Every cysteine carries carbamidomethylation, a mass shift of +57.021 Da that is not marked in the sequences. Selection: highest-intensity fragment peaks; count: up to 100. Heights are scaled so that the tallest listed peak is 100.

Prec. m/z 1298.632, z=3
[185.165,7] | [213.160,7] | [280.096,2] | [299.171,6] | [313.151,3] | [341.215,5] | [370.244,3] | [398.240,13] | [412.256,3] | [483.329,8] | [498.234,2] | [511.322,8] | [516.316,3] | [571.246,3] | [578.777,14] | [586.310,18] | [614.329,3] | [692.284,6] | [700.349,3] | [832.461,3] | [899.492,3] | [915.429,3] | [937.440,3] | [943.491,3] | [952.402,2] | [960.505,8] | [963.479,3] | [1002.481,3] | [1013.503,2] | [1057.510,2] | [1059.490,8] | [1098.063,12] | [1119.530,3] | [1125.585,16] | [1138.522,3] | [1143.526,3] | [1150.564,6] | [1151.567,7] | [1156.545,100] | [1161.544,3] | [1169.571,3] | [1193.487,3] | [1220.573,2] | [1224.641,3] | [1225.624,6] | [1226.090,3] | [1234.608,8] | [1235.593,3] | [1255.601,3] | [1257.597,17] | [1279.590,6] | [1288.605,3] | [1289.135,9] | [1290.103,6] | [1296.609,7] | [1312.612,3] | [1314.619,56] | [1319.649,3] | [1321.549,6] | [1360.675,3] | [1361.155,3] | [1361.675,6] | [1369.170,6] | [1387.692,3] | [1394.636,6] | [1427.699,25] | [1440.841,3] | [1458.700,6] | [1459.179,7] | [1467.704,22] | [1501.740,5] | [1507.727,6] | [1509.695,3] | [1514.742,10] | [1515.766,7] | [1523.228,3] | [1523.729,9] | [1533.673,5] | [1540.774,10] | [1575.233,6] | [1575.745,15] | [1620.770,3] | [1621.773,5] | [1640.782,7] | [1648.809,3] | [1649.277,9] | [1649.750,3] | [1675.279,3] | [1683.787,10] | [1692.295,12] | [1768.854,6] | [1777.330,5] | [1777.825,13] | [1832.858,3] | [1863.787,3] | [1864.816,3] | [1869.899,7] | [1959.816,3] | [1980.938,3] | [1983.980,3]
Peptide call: LVQGISFSQPTCPDHMLLNSQLLGTPGSSQNPWQR - 99%
Mods: only the fixed ones; Molecular formula: C169H265N49O53S2; Calculated mass: 3892.8989 Da; Intensity explained: 65%; Bonds covered: 19 of 34; Precursor neutral mass: 3892.874 Da; Order not fixed by the main ion series: L1-V2, P10-L18, N19-Q21, S29-Q30, P32-R35
Annotation:
m/z 1156.55: y10
m/z 1314.62: y12
m/z 1427.70: y13
m/z 1467.70: y26 2+
m/z 586.31: y4
m/z 1257.60: y11
m/z 1575.75: y28 2+ 13C
m/z 578.78: y10 2+
m/z 1777.83: y32 2+ 13C
m/z 398.24: b4
m/z 1692.30: y30 2+
m/z 1540.77: y14
m/z 1683.79: y30-NH3 2+
m/z 1523.73: y27-NH3 2+ 13C
m/z 483.33: a5
m/z 1059.49: y9
m/z 960.51: b9
m/z 511.32: b5
m/z 1296.61: y12-H2O
m/z 1869.90: y17
m/z 1459.18: y26-NH3 2+
m/z 185.17: a2
m/z 213.16: b2
m/z 299.17: int QGI
m/z 1458.70: y26-H2O 2+
m/z 1575.23: y28 2+
m/z 1768.85: y32-NH3 2+
m/z 1777.33: y32 2+
m/z 341.22: b3
m/z 1002.48: y8
m/z 1832.86: y33-NH3 2+
m/z 1648.81: y29 2+
m/z 1360.68: b25-H2O 2+
m/z 700.35: y5
m/z 412.26: int QLLG
m/z 915.43: y7
m/z 1361.16: b25-NH3 2+
m/z 1138.52: y10-H2O
m/z 1649.75: b15-H2O
m/z 1523.23: y27-NH3 2+
m/z 832.46: b8
m/z 313.15: int SQP
m/z 571.25: int PGSSQN
m/z 370.24: a4
m/z 943.49: b9-NH3

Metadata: Sample species: Homo sapiens. Recorded for this sample: material: cell lysate tryptic digest; method: 1D RP UHPLC-MS/MS, 240 min gradient. Proteins were cut into peptides with trypsin. How were the ions fragmented? By HCD.